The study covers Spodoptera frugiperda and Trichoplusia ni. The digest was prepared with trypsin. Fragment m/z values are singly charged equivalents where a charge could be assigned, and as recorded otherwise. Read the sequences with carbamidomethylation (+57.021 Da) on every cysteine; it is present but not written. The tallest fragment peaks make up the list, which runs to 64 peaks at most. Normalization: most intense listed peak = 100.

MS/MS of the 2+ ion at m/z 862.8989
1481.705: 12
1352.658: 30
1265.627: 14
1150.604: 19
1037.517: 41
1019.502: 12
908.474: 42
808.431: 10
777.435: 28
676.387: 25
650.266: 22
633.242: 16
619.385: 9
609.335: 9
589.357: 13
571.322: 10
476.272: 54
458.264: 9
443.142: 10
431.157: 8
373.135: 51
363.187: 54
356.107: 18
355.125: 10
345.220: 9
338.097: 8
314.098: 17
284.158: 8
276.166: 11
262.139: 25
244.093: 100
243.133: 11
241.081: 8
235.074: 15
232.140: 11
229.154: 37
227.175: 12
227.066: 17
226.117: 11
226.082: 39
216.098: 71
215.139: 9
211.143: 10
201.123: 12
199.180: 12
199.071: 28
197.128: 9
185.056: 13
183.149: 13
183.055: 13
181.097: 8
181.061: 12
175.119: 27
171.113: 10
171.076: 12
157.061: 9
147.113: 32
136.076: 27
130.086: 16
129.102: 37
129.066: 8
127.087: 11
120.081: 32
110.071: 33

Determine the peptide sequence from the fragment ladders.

Precursor m/z = 862.8989, charge = 2+, neutral mass = 1723.783 Da.

y series read C-terminus first; origin at water plus a proton (19.018):
y1 147.113: +128.095 = K
y2 262.139: +115.026 = D
y3 363.187: +101.048 = T
y4 476.272: +113.085 = L/I
y5 589.357: +113.085 = L/I
y6 676.387: +87.030 = S
y7 777.435: +101.048 = T
y8 908.474: +131.039 = M
y9 1037.517: +129.043 = E
y10 1150.604: +113.087 = L/I
y11 1265.627: +115.023 = D
y12 1352.658: +87.031 = S
y13 1481.705: +129.047 = E
Last y -> MH+ (whole peptide): 243.09 = a mass that would fit D + Q, or E + N, or G + W

b ions in order from the N-terminus, measured from a proton (1.007):
b2 244.093: +243.086 = a mass that would fit D + Q, or E + N, or G + W
b3 373.135: +129.042 = E

Combined: [gap 243.086]ESDLEMTSLLTDK. These steps give only the mass of each gap. L stands for leucine or isoleucine, which have the same mass.

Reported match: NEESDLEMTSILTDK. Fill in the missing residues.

243.086: NE, 243.086 by calculation
The peptide's calculated mass is 1723.782 Da.

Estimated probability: 99%
Labelled peaks: 129.10 -> y1-H2O; 130.09 -> y1-NH3; 147.11 -> y1; 197.13 -> internal LT-H2O; 199.18 -> internal IL-CO; 201.12 -> internal SI; 215.14 -> internal LT; 216.10 -> a2; 226.08 -> b2-H2O; 227.07 -> b2-NH3; 227.18 -> internal IL; 243.13 -> internal LE; 244.09 -> b2; 262.14 -> y2; 355.13 -> b3-H2O; 356.11 -> b3-NH3; 363.19 -> y3; 373.14 -> b3; 443.14 -> b4-NH3; 458.26 -> y4-H2O; 476.27 -> y4; 589.36 -> y5; 676.39 -> y6; 777.44 -> y7; 908.47 -> y8; 1019.50 -> y9-H2O; 1037.52 -> y9; 1150.60 -> y10; 1265.63 -> y11; 1352.66 -> y12; 1481.71 -> y13